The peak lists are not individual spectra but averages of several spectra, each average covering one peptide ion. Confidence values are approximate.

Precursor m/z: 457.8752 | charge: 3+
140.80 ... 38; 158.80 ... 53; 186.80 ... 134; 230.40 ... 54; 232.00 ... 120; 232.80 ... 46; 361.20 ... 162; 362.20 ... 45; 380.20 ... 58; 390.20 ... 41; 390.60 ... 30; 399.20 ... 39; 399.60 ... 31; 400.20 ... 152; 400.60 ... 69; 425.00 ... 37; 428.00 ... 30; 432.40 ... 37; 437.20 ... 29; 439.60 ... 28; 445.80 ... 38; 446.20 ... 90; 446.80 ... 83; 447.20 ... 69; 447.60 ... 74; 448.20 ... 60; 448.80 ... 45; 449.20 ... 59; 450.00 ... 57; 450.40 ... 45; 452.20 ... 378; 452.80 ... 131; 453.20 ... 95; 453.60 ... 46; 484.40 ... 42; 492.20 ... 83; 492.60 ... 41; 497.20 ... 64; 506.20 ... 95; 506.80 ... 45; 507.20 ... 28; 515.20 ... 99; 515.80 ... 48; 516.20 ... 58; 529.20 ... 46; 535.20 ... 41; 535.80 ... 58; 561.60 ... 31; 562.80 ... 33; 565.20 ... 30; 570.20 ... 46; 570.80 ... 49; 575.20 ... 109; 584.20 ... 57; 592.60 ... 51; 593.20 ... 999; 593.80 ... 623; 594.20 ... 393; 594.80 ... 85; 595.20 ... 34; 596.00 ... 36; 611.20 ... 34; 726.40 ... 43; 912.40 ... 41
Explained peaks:
232.00: y2 +GR
361.20: y3 +E
575.20: y5 +DV
446.80: y7²⁺ +MW
515.20: y8²⁺ +H
593.20: y10²⁺ +GV
186.80: b2 +GE
611.20: b6
399.20: b7²⁺ +W
912.40: b8 +D
570.80: b10²⁺ +VE
506.20: b9²⁺ or y8-H2O²⁺
362.20: y3 M+1
Proposed peptide: GEGVHMWDVEGR 0.99
Chemical formula: C58H86N18O19S; Theoretical neutral mass: 1370.6037 Da; Matched intensity: 34%; Order not shown by the fragments: G1-E2, G3-V4, G11-R12

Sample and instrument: The sample originates from Danio rerio. The peptide ions were fragmented by CID. Fragment tolerance: 0.5 m/z.